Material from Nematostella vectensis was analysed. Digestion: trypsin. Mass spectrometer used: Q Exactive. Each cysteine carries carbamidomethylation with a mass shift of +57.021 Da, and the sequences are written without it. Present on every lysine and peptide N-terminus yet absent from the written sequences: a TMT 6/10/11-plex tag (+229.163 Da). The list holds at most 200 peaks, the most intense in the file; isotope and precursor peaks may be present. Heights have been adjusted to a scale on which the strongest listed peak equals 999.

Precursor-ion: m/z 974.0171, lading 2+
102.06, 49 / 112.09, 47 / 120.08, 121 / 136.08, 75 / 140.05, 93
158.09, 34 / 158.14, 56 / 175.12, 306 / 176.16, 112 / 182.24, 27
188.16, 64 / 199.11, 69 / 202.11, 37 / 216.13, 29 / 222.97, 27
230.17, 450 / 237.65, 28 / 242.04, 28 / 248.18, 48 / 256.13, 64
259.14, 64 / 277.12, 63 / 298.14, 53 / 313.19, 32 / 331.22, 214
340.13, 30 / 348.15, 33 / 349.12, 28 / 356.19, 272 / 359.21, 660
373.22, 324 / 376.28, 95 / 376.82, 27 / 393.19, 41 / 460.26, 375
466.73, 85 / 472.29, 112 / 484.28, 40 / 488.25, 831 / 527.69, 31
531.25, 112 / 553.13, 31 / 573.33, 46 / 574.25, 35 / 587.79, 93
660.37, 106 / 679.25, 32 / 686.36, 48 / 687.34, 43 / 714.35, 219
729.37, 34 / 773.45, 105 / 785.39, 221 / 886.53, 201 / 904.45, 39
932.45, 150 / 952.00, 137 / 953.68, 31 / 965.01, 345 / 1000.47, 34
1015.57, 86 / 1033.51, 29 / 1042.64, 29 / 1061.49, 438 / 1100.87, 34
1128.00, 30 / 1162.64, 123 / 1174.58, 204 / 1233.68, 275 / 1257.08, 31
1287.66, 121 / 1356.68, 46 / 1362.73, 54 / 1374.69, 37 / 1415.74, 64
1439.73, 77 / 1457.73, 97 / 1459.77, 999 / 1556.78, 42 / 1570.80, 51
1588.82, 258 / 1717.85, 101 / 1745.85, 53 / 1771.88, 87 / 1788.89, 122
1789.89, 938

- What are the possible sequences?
  * EEPEAFELLSTVPTR	99%

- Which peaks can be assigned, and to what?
    175.12 y1
  373.22 y3
  472.29 y4
  573.33 y5
  660.37 y6
  773.45 y7
  886.53 y8
  1015.57 y9
  1162.64 y10
  1233.68 y11
  1362.73 y12
  1459.77 y13
  1588.82 y14
  359.21 b1
  488.25 b2
  714.35 b4
  785.39 b5
  932.45 b6
  1061.49 b7
  1174.58 b8
  1287.66 b9
  1374.69 b10
  158.09 y1-17
  259.14 y2-17
  356.19 y3-17
  1570.80 y14-18
  1356.68 b10-18
  1457.73 b11-18
  331.22 a1
  460.26 a2
  686.36 a4
  904.45 a6
  1033.51 a7
  965.01 prec-18^2
  199.11 int(PT)
  277.12 int(FE)
  298.14 int(PEA)
  348.15 int(EAF)
  574.25 int(PEAFE)
  687.34 int(PEAFEL)
  102.06 imm. E
  112.09 imm. R-17
  120.08 imm. F
  230.17 tag ion